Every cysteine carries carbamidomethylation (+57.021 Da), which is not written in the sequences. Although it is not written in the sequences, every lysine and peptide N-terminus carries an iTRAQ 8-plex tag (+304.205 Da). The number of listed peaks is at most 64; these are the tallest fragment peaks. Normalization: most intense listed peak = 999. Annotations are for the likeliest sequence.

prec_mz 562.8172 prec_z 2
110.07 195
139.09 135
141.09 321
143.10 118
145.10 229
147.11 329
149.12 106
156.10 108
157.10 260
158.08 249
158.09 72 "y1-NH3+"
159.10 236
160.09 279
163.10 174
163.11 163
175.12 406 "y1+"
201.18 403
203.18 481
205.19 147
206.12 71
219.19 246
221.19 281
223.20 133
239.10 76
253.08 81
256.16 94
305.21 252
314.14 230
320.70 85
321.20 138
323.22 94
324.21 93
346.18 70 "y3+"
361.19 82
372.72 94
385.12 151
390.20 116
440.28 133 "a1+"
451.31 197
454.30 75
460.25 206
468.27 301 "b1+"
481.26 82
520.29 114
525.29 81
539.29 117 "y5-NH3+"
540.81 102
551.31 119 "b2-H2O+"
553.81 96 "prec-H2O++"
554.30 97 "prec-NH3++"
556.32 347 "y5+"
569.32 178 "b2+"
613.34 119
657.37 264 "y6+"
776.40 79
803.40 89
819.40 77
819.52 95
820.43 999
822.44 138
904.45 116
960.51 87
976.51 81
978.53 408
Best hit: YTPIGNR
Confidence: 0.95
Not ruled out: none
Modified residues: only the fixed ones
Formula: C43[13C]7H81N14[15N]O14
Intensity explained: 19%
Backbone bonds with an ion: 4 of 6
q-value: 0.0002
Neutral mass: 1123.620 Da

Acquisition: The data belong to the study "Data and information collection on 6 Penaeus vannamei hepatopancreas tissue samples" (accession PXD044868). Organism(s): Penaeus vannamei. enzyme=trypsin. Acquisition instrument: Q Exactive HF.